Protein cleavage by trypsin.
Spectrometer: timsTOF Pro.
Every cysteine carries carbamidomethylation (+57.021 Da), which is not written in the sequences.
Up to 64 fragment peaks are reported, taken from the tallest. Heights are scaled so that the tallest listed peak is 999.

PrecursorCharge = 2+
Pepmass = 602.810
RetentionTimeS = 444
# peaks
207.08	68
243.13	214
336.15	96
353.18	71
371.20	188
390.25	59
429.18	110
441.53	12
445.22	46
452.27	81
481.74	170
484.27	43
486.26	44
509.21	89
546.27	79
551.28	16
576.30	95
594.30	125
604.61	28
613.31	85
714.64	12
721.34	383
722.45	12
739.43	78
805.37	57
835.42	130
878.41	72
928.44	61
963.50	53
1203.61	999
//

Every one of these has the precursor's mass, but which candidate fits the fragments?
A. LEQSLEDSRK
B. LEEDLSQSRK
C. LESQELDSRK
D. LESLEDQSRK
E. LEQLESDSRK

Chosen: E (LEQLESDSRK). Totals of matched b and y ions: 4 for A, 3 for B, 3 for C, 3 for D and 7 for E.

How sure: confident, 99%
Explained peaks: 721.34 (y(6)), 243.13 (b(2)), 371.20 (b(3)), 481.74 (y(8)++), 594.30 (parent-NH3++), 613.31 (b(5)), 546.27 (y(9)++), 353.18 (b(3)-H2O), 390.25 (y(3)), 484.27 (b(4))